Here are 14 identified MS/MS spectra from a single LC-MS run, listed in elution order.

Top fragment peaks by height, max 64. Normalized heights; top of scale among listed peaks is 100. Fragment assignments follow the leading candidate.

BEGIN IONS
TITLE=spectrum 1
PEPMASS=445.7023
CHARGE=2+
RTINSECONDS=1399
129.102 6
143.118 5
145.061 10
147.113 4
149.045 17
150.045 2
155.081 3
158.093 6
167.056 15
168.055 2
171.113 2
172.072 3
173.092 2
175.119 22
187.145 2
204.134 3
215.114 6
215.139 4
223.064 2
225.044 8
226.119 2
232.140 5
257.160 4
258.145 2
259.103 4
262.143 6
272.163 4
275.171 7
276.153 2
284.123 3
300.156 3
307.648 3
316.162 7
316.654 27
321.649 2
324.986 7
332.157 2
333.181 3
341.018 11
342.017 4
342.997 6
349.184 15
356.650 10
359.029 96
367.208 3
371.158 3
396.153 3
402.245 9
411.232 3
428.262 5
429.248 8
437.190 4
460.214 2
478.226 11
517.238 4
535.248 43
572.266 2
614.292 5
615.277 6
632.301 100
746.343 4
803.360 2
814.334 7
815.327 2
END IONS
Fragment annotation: 145.061 [b2], 155.081 [internal PG], 158.093 [y1-NH3], 172.072 [internal GN], 175.119 [y1], 259.103 [b3], 284.123 [internal PGE], 307.648 [y6-H2O^2+], 316.654 [y6^2+], 332.157 [y3-NH3], 349.184 [y3], 371.158 [internal PGES], 396.153 [b5-NH3], 437.190 [prec-NH3^2+], 460.214 [y4-H2O], 478.226 [y4], 517.238 [y5-H2O], 535.248 [y5], 614.292 [y6-H2O], 615.277 [y6-NH3], 632.301 [y6], 746.343 [y7], 803.360 [y8]
Candidate: SGNPGESSR
Confidence: firm, 99%
Calculated mass: 889.3890 Da
Matched intensity: 49%
Organism: Homo sapiens
Measured neutral mass: 889.390 Da

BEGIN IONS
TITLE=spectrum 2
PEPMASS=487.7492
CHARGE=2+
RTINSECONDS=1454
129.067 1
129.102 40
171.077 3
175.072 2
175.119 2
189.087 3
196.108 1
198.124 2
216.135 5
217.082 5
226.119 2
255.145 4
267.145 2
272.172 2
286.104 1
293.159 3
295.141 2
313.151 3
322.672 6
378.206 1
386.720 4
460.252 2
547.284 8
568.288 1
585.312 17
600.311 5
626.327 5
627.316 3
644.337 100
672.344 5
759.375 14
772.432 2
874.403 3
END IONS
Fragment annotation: 171.077 [internal ST-H2O], 175.072 [a2], 175.119 [y1], 189.087 [internal ST], 198.124 [internal SK-H2O], 216.135 [internal SK], 255.145 [y2-NH3], 272.172 [y2], 313.151 [b3-H2O], 322.672 [y6^2+], 378.206 [y7-NH3^2+], 386.720 [y7^2+], 460.252 [y4], 547.284 [y5], 626.327 [y6-H2O], 627.316 [y6-NH3], 644.337 [y6], 772.432 [y7]
Candidate: DSKPSSTPR
Confidence: firm, 99%
Calculated mass: 973.4829 Da
Matched intensity: 60%
Organism: Homo sapiens
Measured neutral mass: 973.484 Da

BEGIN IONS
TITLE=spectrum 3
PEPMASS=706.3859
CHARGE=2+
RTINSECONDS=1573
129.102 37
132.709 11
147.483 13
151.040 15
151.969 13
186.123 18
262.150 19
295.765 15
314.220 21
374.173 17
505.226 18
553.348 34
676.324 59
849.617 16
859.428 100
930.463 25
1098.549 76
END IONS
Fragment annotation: 129.102 [y1-H2O], 186.123 [b2], 314.220 [b3], 553.348 [b6], 859.428 [y10], 930.463 [y11], 1098.549 [y13]
Candidate: KGKPAAPGGAGNTGTK
Confidence: good, 90%
Calculated mass: 1410.7579 Da
Matched intensity: 61%
Organism: Homo sapiens
Measured neutral mass: 1410.757 Da

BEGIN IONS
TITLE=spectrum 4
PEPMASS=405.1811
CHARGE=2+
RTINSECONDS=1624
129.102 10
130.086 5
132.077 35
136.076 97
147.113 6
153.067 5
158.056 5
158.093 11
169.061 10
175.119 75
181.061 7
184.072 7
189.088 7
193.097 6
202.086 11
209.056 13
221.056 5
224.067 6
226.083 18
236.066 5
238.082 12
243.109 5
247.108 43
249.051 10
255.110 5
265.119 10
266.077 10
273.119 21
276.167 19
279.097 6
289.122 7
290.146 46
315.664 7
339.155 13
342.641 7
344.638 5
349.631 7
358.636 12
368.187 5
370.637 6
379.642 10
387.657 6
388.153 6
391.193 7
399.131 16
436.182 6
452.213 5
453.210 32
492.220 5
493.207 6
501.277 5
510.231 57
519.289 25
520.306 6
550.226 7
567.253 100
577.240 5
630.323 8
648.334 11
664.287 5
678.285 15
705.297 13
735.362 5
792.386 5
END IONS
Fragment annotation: 136.076 [imm. Y], 158.093 [y1-NH3], 175.119 [y1], 226.083 [b2-NH3], 243.109 [b2], 247.108 [y4-NH3^2+], 273.119 [y2-NH3], 279.097 [internal YD], 290.146 [y2], 339.155 [y6-H2O^2+], 436.182 [y3-NH3], 453.210 [y3], 492.220 [y4-H2O], 493.207 [y4-NH3], 510.231 [y4], 550.226 [y5-NH3], 567.253 [y5], 678.285 [y6-NH3]
Candidate: NQGGYDR
Confidence: firm, 99%
Calculated mass: 808.3464 Da
Matched intensity: 58%
Organism: Homo sapiens
Measured neutral mass: 808.348 Da

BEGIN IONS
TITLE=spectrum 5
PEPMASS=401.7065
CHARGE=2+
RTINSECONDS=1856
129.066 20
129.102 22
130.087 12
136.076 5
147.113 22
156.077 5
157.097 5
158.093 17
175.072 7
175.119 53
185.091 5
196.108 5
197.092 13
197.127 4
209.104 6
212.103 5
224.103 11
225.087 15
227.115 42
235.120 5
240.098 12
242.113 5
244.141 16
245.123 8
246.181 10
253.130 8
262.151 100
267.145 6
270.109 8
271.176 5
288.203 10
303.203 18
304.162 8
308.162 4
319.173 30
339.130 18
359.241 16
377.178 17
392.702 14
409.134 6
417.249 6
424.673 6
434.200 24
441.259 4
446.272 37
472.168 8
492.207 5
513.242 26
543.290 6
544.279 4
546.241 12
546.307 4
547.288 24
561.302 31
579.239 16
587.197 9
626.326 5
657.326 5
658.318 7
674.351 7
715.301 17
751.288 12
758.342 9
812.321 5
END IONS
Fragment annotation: 158.093 [y1-NH3], 175.119 [y1], 240.098 [b2-H2O], 271.176 [y2-NH3], 288.203 [y2], 392.702 [prec-H2O^2+], 417.249 [y3], 657.326 [y6-NH3], 674.351 [y6]
Candidate: QEAGELR
Confidence: good, 85%
Calculated mass: 801.3981 Da
Matched intensity: 15%
Organism: Homo sapiens
Measured neutral mass: 801.398 Da

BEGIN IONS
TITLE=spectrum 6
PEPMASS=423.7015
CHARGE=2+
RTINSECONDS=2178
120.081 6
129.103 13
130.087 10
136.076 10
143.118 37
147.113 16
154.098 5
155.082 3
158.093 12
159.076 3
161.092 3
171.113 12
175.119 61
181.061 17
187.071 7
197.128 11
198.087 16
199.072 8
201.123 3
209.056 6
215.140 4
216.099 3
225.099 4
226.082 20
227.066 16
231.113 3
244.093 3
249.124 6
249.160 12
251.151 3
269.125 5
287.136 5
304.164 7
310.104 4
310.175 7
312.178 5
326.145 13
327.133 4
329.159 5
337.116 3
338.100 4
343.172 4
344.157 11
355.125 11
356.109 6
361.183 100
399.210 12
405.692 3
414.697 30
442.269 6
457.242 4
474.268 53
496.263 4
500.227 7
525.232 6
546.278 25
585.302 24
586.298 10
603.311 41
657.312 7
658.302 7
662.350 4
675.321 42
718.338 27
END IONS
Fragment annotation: 143.118 [internal LG-CO], 158.093 [y1-NH3], 159.076 [internal GE-CO], 171.113 [internal LG], 175.119 [y1], 187.071 [internal GE], 216.099 [a2], 226.082 [b2-H2O], 227.066 [b2-NH3], 244.093 [b2], 287.136 [y2-NH3], 304.164 [y2], 343.172 [y3-H2O], 344.157 [y3-NH3], 355.125 [b3-H2O], 356.109 [b3-NH3], 361.183 [y3], 414.697 [prec-H2O^2+], 457.242 [y4-NH3], 474.268 [y4], 525.232 [b5-H2O], 585.302 [y5-H2O], 603.311 [y5], 718.338 [y6]
Candidate: QDELGER
Confidence: firm, 99%
Calculated mass: 845.3879 Da
Matched intensity: 60%
Organism: Homo sapiens
Measured neutral mass: 845.388 Da

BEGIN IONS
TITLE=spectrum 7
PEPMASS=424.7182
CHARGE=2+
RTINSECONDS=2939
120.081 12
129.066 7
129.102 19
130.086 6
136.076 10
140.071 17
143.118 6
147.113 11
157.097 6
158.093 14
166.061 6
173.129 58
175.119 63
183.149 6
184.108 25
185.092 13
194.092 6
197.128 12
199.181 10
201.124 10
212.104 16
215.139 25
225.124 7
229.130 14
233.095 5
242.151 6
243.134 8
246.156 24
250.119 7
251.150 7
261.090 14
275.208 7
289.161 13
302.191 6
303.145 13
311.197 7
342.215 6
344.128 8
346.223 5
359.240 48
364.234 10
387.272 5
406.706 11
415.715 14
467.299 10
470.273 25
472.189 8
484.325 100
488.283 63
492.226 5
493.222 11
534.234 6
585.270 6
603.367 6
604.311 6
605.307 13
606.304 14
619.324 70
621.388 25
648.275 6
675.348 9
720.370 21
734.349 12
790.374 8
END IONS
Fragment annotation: 158.093 [y1-NH3], 175.119 [y1], 212.104 [b2-H2O], 229.130 [y2-NH3], 246.156 [y2], 342.215 [y3-NH3], 344.128 [b3-NH3], 359.240 [y3], 415.715 [prec-H2O^2+], 470.273 [y4-H2O], 472.189 [b4-H2O], 488.283 [y4], 585.270 [b5-H2O], 619.324 [y5], 720.370 [y6]
Candidate: QTMELAR
Confidence: firm, 99%
Calculated mass: 847.4222 Da
Matched intensity: 39%
Organism: Homo sapiens
Measured neutral mass: 847.422 Da

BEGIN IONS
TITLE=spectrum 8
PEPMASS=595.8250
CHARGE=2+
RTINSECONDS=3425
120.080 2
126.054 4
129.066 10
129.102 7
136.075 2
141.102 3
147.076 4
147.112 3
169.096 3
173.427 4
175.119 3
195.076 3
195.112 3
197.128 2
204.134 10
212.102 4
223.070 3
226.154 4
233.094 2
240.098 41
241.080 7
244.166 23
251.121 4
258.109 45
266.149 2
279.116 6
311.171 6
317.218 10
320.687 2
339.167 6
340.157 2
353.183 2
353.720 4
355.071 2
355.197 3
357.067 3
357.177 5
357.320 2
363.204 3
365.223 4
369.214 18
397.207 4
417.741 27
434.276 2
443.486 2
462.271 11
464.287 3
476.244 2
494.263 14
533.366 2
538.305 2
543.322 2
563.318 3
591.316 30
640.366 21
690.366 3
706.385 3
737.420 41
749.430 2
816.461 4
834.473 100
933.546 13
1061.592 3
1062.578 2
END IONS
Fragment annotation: 129.102 [y1-H2O], 141.102 [internal PA-CO], 147.112 [y1], 169.096 [internal PA], 195.112 [internal PP], 197.128 [internal VP], 226.154 [y2-H2O], 240.098 [b2-H2O], 241.080 [b2-NH3], 244.166 [y2], 258.109 [b2], 266.149 [internal PPA], 320.687 [y6^2+], 339.167 [b3-H2O], 355.197 [y3-H2O], 357.177 [b3], 363.204 [internal PPPA], 369.214 [y7^2+], 397.207 [internal PAVE], 417.741 [y8^2+], 462.271 [internal PPPAV], 494.263 [internal PPAVE], 591.316 [internal PPPAVE], 640.366 [y6], 737.420 [y7], 816.461 [y8-H2O], 834.473 [y8], 933.546 [y9], 1061.592 [y10]
Candidate: EQVPPPAVEPK
Confidence: firm, 99%
Calculated mass: 1189.6343 Da
Matched intensity: 78%
Organism: Homo sapiens
Measured neutral mass: 1189.635 Da

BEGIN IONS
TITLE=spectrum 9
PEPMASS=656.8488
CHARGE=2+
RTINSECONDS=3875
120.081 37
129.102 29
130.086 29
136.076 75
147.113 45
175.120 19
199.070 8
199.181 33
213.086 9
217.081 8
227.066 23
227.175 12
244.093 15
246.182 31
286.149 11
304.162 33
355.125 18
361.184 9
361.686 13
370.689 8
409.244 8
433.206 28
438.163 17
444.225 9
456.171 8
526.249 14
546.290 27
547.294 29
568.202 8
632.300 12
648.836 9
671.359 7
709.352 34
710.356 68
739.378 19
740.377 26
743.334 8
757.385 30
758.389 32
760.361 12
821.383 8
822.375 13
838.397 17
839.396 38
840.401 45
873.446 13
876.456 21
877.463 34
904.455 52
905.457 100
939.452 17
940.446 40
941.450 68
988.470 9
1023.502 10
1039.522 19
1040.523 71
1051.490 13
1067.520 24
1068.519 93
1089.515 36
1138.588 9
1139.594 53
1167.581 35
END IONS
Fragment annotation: 120.081 [imm. F], 129.102 [y1-H2O], 130.086 [y1-NH3], 136.076 [imm. Y], 147.113 [y1], 246.182 [y2], 286.149 [b2], 409.244 [y3], 739.378 [b7-H2O], 757.385 [b7], 876.456 [a8], 904.455 [b8], 1039.522 [a9], 1067.520 [b9], 1138.588 [y10-H2O]
Candidate: REPTVSSFYVK
Confidence: firm, 99%
Calculated mass: 1311.6823 Da
Matched intensity: 26%
Organism: Homo sapiens
Measured neutral mass: 1311.683 Da
Likely interfering peptide: EDQTEYLEER (2+, m/z 656.29): 175.120 [y1], 304.162 [y2], 433.206 [y3], 546.290 [y4], 709.352 [y5], 838.397 [y6]

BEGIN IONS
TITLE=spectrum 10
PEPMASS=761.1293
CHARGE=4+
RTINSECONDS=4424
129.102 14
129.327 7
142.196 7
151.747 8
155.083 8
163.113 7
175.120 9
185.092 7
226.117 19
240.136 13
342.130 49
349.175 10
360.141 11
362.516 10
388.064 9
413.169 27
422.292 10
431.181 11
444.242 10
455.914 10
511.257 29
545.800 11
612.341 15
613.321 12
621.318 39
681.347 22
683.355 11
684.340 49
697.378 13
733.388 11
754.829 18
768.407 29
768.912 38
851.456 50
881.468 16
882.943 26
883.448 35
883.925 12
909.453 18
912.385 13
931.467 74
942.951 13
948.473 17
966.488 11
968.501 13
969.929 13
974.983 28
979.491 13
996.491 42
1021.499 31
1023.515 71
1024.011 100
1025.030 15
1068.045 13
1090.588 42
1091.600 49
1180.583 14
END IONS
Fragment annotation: 175.120 [y1], 226.117 [internal APG], 240.136 [internal AAP], 621.318 [y19^3+], 684.340 [b8], 697.378 [y13^2+], 768.407 [y15^2+], 768.912 [y15^2+ iso1], 882.943 [y18^2+], 883.448 [y18^2+ iso1], 909.453 [b11], 931.467 [y19^2+], 966.488 [y20-NH3^2+], 974.983 [y20^2+], 996.491 [b12], 1023.515 [y21^2+], 1024.011 [y21^2+ iso1], 1180.583 [b14]
Candidate: EGGRAAAAPGASPSPGGDAAWSEAGPGPRPLAR
Confidence: good, 90%
Calculated mass: 3040.4863 Da
Matched intensity: 49%
Organism: Homo sapiens
Measured neutral mass: 3040.488 Da

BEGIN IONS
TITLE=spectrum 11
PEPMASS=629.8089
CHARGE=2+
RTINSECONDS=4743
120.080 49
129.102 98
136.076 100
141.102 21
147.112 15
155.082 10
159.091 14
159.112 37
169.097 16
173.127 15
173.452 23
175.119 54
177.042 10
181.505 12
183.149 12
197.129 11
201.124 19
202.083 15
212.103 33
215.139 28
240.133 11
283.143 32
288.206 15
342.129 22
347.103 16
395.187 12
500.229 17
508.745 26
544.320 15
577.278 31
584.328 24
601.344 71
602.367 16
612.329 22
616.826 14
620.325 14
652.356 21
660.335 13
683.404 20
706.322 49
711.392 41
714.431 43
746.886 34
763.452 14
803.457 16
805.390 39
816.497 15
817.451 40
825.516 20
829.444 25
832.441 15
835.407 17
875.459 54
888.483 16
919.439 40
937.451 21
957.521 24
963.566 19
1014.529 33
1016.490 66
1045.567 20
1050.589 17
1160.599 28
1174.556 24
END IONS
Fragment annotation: 175.119 [y1], 215.139 [a2], 500.229 [y8-NH3^2+], 508.745 [y8^2+], 577.278 [y4], 706.322 [y5], 805.390 [y6], 919.439 [y7], 1016.490 [y8]
Candidate: LEPNVEELC[Carbamidomethyl]R
Confidence: firm, 99%
Calculated mass: 1257.6023 Da
Matched intensity: 20%
Organism: Homo sapiens
Measured neutral mass: 1257.603 Da
Likely interfering peptide: VRPC[Carbamidomethyl]VVYGGADIGQQIR (3+, m/z 630.00): 288.206 [y2], 544.320 [y4], 601.344 [y5], 612.329 [b5], 714.431 [y6], 957.521 [y9], 1014.529 [y10]

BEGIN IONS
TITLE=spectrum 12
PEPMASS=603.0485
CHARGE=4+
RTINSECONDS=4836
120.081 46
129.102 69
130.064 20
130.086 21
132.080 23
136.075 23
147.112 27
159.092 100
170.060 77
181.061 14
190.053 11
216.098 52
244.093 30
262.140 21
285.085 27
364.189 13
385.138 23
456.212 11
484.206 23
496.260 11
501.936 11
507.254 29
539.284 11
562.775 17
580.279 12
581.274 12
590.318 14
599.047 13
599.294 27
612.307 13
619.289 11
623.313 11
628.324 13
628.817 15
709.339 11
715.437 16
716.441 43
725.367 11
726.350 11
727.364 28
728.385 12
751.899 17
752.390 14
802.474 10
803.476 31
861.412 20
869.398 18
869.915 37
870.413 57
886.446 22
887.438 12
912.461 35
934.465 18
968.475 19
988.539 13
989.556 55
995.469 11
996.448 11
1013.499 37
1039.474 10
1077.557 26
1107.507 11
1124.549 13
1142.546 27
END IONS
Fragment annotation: 129.102 [y1-H2O], 130.086 [y1-NH3], 147.112 [y1], 159.092 [imm. W], 262.140 [y2], 364.189 [y6^2+], 385.138 [internal PGDD], 484.206 [internal PGDDV], 507.254 [y9^2+], 562.775 [y10-H2O^2+], 580.279 [y16^3+], 590.318 [y5], 628.324 [y11^2+], 726.350 [y13-H2O^2+], 727.364 [y6], 861.412 [y16-NH3^2+], 869.915 [y16^2+], 870.413 [y16^2+ iso1], 912.461 [y8], 1013.499 [y9], 1142.546 [y10]
Candidate: WDQLKPGDDVIETGQHNTLDK
Confidence: good, 90%
Calculated mass: 2408.1608 Da
Matched intensity: 42%
Organism: Homo sapiens
Measured neutral mass: 2408.165 Da

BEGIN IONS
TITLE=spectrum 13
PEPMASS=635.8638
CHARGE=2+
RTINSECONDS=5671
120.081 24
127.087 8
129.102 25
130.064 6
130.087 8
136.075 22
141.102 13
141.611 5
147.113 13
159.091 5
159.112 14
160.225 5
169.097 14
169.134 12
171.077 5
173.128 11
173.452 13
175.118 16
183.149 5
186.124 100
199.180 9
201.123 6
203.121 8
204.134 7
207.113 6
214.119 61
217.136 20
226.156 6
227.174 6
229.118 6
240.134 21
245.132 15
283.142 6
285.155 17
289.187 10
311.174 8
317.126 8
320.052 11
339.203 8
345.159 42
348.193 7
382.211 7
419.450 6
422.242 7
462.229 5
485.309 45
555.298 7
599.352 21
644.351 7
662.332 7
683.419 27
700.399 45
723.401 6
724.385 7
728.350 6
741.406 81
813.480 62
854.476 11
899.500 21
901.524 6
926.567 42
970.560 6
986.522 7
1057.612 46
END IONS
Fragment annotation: 129.102 [y1-H2O], 130.087 [y1-NH3], 147.113 [y1], 186.124 [a2], 199.180 [internal IL-CO], 201.123 [y2-NH3], 214.119 [b2], 217.136 [internal MI-CO], 227.174 [internal IL], 245.132 [internal MI], 289.187 [y3], 311.174 [internal NPV], 339.203 [internal PVAA], 345.159 [b3], 382.211 [internal NPVA], 485.309 [y5], 599.352 [y6], 700.399 [y7], 813.480 [y8], 926.567 [y9], 1057.612 [y10]
Candidate: NVMILTNPVAAK
Confidence: firm, 99%
Calculated mass: 1269.7115 Da
Matched intensity: 55%
Organism: Homo sapiens
Measured neutral mass: 1269.713 Da

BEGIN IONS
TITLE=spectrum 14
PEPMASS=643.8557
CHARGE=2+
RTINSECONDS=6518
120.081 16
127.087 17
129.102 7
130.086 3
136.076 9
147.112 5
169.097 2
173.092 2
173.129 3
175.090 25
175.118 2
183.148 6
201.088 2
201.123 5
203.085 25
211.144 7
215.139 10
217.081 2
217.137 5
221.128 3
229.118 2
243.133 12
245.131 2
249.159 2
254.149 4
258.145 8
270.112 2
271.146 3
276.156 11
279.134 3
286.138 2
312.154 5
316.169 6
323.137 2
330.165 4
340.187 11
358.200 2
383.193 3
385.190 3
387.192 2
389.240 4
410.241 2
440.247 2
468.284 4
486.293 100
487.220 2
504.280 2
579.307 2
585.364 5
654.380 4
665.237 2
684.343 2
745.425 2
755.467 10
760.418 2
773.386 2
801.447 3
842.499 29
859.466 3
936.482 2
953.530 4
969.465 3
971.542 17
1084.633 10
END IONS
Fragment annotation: 129.102 [y1-H2O], 130.086 [y1-NH3], 147.112 [y1], 173.129 [internal SI-CO], 175.090 [a2], 183.148 [internal PL-CO], 201.123 [internal SI], 203.085 [b2], 211.144 [internal PL], 215.139 [internal LE-CO], 217.081 [internal ES], 217.137 [internal ML-CO], 243.133 [internal LE], 245.131 [internal ML], 254.149 [internal GVP], 258.145 [y2-H2O], 276.156 [y2], 312.154 [internal LES-H2O], 316.169 [b3], 330.165 [internal LES], 340.187 [internal PLE], 389.240 [y3], 468.284 [y4-H2O], 486.293 [y4], 585.364 [y5], 684.343 [b7-H2O], 755.467 [y7], 842.499 [y8], 953.530 [y9-H2O], 971.542 [y9], 1084.633 [y10]
Candidate: AMLESIGVPLEK
Confidence: firm, 99%
Calculated mass: 1285.6952 Da
Matched intensity: 75%
Organism: Homo sapiens
Measured neutral mass: 1285.697 Da

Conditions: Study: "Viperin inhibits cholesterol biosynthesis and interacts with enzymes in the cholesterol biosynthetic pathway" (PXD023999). The sample was taken from Homo sapiens. The study asks how the antiviral protein viperin affects cholesterol biosynthesis and which proteins it binds. FLAG-tagged viperin or empty vector was expressed in HEK293T cells, and anti-FLAG immunoprecipitates were analysed by label-free proteomics in triplicate to define the viperin interactome. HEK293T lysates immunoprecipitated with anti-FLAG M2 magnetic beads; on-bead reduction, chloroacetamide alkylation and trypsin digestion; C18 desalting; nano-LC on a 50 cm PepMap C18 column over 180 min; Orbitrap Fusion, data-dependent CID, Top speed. The digest was prepared with trypsin. Fragment spectra were generated by HCD and measured on Orbitrap Fusion.